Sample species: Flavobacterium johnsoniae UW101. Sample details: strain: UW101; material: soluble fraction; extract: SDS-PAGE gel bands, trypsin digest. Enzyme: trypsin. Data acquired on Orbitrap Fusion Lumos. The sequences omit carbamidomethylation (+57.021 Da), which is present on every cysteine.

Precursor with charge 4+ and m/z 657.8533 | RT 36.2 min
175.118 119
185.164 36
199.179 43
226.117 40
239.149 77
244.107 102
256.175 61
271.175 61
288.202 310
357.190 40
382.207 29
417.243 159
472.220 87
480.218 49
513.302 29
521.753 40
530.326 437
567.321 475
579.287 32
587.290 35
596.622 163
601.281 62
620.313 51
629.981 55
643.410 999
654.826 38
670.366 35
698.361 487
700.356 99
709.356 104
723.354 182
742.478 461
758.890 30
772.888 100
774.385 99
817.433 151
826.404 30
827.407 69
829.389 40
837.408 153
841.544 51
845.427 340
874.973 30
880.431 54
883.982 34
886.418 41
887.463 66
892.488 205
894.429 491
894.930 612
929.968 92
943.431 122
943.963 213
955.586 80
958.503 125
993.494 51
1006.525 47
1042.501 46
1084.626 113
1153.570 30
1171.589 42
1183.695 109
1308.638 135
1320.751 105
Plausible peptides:
- VRPVDMFPQTHHVENVVLLELR	99%
Calculated mass: 2627.4006 Da
Mass error: -6.3 ppm
Intensity explained: 83%
Taxon: Flavobacterium johnsoniae
Neutral mass: 2627.384 Da
Fragment annotation: y1 (175.118) | int PQ (226.117) | b2-NH3 (239.149) | b2 (256.175) | y2-NH3 (271.175) | y2 (288.202) | y3 (417.243) | int HVEN (480.218) | y4-NH3 (513.302) | y4 (530.326) | b5 (567.321) | b15 3+ (596.622) | int PQTHH (601.281) | y5 (643.410) | b11 2+ (654.826) | a6 (670.366) | b6 (698.361) | b18 3+ (700.356) | b12 2+ (723.354) | y6 (742.478) | b13 2+ (772.888) | a7 (817.433) | b14 2+ (837.408) | y7 (841.544) | b7 (845.427) | y15-NH3 2+ (883.982) | y15 2+ (892.488) | b15 2+ (894.429) | b15 2+ 13C (894.930) | b16 2+ (943.963) | y8 (955.586) | b17 2+ (993.494) | y9 (1084.626) | b10-H2O (1153.570) | b10 (1171.589) | y10 (1183.695) | b11 (1308.638) | y11 (1320.751)